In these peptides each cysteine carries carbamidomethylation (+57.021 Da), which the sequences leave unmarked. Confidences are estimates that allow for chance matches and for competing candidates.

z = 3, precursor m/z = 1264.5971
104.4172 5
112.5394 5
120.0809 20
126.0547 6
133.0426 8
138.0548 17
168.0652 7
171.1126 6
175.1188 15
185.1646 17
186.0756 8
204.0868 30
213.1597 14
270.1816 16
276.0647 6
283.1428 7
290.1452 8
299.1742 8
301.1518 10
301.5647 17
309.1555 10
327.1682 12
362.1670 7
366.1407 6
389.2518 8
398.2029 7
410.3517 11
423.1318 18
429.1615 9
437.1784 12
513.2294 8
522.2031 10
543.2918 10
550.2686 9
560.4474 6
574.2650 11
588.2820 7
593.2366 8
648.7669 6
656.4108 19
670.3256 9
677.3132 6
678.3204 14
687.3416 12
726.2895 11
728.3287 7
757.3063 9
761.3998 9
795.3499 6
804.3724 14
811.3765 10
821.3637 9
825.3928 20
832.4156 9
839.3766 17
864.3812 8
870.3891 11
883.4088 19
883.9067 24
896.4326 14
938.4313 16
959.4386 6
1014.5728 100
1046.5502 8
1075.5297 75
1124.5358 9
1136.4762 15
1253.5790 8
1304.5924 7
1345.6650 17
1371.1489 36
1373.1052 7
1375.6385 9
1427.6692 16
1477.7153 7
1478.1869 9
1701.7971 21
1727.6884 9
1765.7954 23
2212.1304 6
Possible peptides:
1) VSNICLGTMTFGQNTFAAIPTQADEDIAFQIM[+15.9949]DR (good, 90%)
Modified residues: oxidation on M32
Calculated mass: 3790.7641 Da
Share of listed intensity explained: 37%
Backbone bonds with an ion: 13 of 33
Fragment ions:
1075.53	y19-H2O^2
883.91	y15^2+i
1765.80	y15
1701.80	y15-CH4SO
120.08	Imm-F
825.39	y6
883.41	y15^2
175.12	y1
896.43	y7
678.32	y5
327.17	internal-PTQ
687.34	b6
437.18	y3
574.27	b5
301.15	b3
309.16	internal-PTQ-H2O
1124.54	y9
550.27	y4
670.33	b6-NH3
1375.64	y12-CH4SO
290.15	y2
133.04	Imm-C(cam)
513.23	internal-PTQAD
1253.58	y10
398.20	internal-PTQA
283.14	b3-H2O
959.44	b9-NH3

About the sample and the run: Sample from Dreissena rostriformis bugensis. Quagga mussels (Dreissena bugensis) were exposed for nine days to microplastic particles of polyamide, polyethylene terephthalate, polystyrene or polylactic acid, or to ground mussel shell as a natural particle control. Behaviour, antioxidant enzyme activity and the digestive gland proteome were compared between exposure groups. The sample: material: digestive gland. enzyme=trypsin. Spectra were acquired on Q Exactive HF-X.